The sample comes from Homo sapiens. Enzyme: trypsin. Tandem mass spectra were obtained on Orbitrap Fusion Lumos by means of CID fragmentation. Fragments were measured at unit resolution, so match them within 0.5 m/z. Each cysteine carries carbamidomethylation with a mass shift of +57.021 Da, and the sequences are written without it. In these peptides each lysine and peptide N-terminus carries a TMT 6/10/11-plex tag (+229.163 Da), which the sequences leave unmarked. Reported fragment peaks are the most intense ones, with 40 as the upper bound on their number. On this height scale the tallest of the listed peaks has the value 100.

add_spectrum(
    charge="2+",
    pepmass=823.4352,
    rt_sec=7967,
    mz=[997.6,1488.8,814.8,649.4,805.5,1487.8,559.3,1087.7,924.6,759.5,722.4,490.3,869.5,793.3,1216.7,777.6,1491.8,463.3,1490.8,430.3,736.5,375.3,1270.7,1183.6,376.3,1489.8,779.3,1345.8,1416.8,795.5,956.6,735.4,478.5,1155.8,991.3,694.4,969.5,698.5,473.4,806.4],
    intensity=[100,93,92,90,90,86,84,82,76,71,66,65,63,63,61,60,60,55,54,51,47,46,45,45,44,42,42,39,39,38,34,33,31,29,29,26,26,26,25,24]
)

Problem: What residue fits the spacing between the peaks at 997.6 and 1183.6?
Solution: The match is tryptophan (W): gap 186.0, residue mass 186.1.

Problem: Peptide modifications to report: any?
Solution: No modifications to list.

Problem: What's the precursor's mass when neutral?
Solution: 1644.856 Da [(m/z − 1.00728) × 2].

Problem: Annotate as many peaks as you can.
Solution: y2+ (463.3) | y3+ (649.4) | y4+ (777.6) | y5+ (924.6) | y6+ (1087.7) | y7+ (1216.7) | y8+ (1345.8) | b2+ (430.3) | b3+ (559.3) | b4+ (722.4) | b5+ (869.5) | b6+ (997.6) | b7+ (1183.6) | b8+ (1270.7) | a4+ (694.4) | a6+ (969.5) | prec-H2O++ (814.8)

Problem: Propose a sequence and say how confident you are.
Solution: AEEYFQWSK, confident

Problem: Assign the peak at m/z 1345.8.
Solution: The ion observed at m/z 1345.8 is y8+. It represents the last 8 residues (EEYFQWSK), charge 1+.

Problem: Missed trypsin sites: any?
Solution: No.

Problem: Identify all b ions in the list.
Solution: b2, b3, b4, b5, b6, b7 and b8.

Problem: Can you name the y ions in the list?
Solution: y2, y3, y4, y5, y6, y7 and y8.